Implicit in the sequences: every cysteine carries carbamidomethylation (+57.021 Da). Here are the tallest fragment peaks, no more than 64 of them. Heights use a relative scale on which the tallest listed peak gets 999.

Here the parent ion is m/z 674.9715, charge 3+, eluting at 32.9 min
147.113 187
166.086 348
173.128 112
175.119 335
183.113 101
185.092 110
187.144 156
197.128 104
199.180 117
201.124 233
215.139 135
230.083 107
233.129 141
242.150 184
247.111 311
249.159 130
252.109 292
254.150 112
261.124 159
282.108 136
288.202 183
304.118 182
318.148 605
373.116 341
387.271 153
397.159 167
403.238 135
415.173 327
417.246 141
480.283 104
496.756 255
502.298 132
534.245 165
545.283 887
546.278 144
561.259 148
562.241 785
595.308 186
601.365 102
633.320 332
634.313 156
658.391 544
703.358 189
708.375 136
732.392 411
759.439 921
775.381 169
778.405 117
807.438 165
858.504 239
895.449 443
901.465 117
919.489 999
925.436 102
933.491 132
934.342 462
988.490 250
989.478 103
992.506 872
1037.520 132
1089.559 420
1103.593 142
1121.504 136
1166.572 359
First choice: HNYFPCDPPYVTDELR
Conf.: 99%
Mods: only the fixed ones
Calculated mass: 2021.8942 Da
Error: -0.7 ppm
Intensity explained: 38%
Cleavages seen: 11 of 15
Measured neutral mass: 2021.893 Da
Stretches of unproven order: H1-N2, P5-D7, T12-D13
Fragment annotation: y1 175.119 | y2 288.202 | y3 417.246 | y5 633.320 | y6 732.392 | y7 895.449 | y8 992.506 | y8++ 496.756 | y9 1089.559 | y9++ 545.283 | b2 252.109 | b3 415.173 | b4 562.241 | b3-H2O 397.159 | a4 534.245 | int(PCD) 373.116
Probably co-isolated: LQVEHTVTEEVTGVDLVR/3 at m/z 675.36, with b2 242.150 | y3 387.271 | y4 502.298 | y5 601.365 | y6 658.391 | y7 759.439 | b7 807.438 | y8 858.504 | b9 1037.520 | b10 1166.572

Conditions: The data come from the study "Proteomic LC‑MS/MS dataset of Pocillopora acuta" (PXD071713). Material from Pocillopora acuta was analysed. Recorded for this sample: material: whole larvae (pool of 10); time: stage 4 settler. Enzyme used for proteolysis: trypsin. Recorded with HCD fragmentation (instrument: Q Exactive HF).